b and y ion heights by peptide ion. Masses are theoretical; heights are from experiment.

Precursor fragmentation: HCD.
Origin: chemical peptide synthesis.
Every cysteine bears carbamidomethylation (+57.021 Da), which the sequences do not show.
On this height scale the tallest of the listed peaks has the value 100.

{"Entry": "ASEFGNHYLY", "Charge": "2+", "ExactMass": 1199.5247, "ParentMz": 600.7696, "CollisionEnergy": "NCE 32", "m_z": [159.08,182.08,288.12,295.17,372.16,453.69,457.21,458.23,595.29,709.33,743.31,766.35,906.37,913.42,1019.46,1042.46,1129.49], "ab": [51.12,100.00,19.52,18.30,3.25,1.73,8.93,2.19,20.87,6.05,28.69,34.25,46.39,52.83,20.24,16.17,7.90], "label": ["b2","y1","b3","y2","b7 2+","b8 2+","y7 2+","y3","y4","y5","b7","y6","b8","y7","b9","y8","y9"]}

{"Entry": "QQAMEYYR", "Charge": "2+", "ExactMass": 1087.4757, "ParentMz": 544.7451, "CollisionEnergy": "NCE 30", "m_z": [175.12,257.12,338.18,381.17,501.25,630.29,761.33,832.37,960.42], "ab": [24.19,4.58,21.31,3.70,56.49,57.96,50.68,100.00,9.55], "label": ["y1","b2","y2","y5 2+","y3","y4","y5","y6","y7"]}

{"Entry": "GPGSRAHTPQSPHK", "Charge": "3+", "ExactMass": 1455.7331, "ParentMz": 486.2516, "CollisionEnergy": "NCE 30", "m_z": [147.11,155.08,212.10,284.17,332.17,347.19,381.22,382.69,397.71,431.22,455.24,468.26,495.25,526.27,538.77,587.29,596.32,623.33,651.84,655.82,663.33,693.37,764.38,794.42,989.49,1076.52], "ab": [23.27,9.92,1.33,9.72,52.44,53.71,16.97,69.38,12.23,1.03,6.16,14.09,5.29,4.61,8.25,5.47,7.48,6.59,54.64,34.20,38.87,100.00,23.79,8.95,1.17,2.56], "label": ["y1","b2","b3","y2","b7 2+","y6 2+","y3","b8 2+","y7 2+","b9 2+","b5","y4","b10 2+","b6","b11 2+","b12 2+","y5","y11 2+","y12 2+","b13 2+","b7","y6","b8","y7","b10","b11"]}

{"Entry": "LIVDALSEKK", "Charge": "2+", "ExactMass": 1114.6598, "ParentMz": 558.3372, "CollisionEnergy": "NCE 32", "m_z": [147.11,227.18,275.21,326.24,338.21,395.72,404.25,441.27,445.25,491.28,501.80,512.31,604.37,625.39,675.40,712.42,790.43,841.47,889.50,1002.58], "ab": [5.82,47.61,11.29,2.41,1.41,1.41,2.96,2.17,16.89,11.08,7.67,2.63,8.20,0.38,18.80,0.26,39.38,0.43,100.00,6.87], "label": ["y1","b2","y2","b3","y6 2+","y7 2+","y3","b4","y8 2+","y4","y9 2+","b5","y5","b6","y6","b7","y7","b8","y8","y9"]}

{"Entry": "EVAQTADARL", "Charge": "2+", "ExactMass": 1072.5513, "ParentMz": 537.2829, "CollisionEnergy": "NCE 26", "m_z": [132.10,229.12,288.20,300.16,359.24,387.71,423.23,428.21,472.76,474.27,529.26,545.30,646.35,774.41,845.45], "ab": [2.17,30.69,4.32,6.57,25.32,8.11,10.85,4.86,1.30,20.50,3.68,46.83,100.00,32.91,81.30], "label": ["y1","b2","y2","b3","y3","y7 2+","y8 2+","b4","y9 2+","y4","b5","y5","y6","y7","y8"]}

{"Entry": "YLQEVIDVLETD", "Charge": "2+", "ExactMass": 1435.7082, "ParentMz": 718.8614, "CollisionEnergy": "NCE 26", "m_z": [134.04,235.09,277.15,364.14,534.26,633.32,746.41,861.44,960.50,1073.59,1202.63], "ab": [16.70,100.00,13.76,14.55,24.12,40.14,22.90,44.82,50.54,18.65,20.85], "label": ["y1","y2","b2","y3","b4","b5","b6","b7","b8","b9","b10"]}

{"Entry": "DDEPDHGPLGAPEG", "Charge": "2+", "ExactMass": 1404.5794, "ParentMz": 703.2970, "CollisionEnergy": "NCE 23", "m_z": [205.08,231.06,302.13,360.10,373.17,430.19,457.16,517.21,523.75,552.73,588.27,601.26,640.33,665.78,697.35,709.24,766.26,863.32,949.44,976.40,1033.42,1046.49,1104.46], "ab": [1.21,2.50,100.00,2.32,4.17,4.03,0.28,0.97,3.97,5.26,0.95,5.38,0.55,3.95,0.57,2.06,1.51,0.29,0.45,9.23,5.45,3.60,64.31], "label": ["y2","b2","y3","b3","y4","y5","b4","b10 2+","y11 2+","b11 2+","y12 2+","b12 2+","y7","b13 2+","y8","b6","b7","b8","y10","b9","b10","y11","b11"]}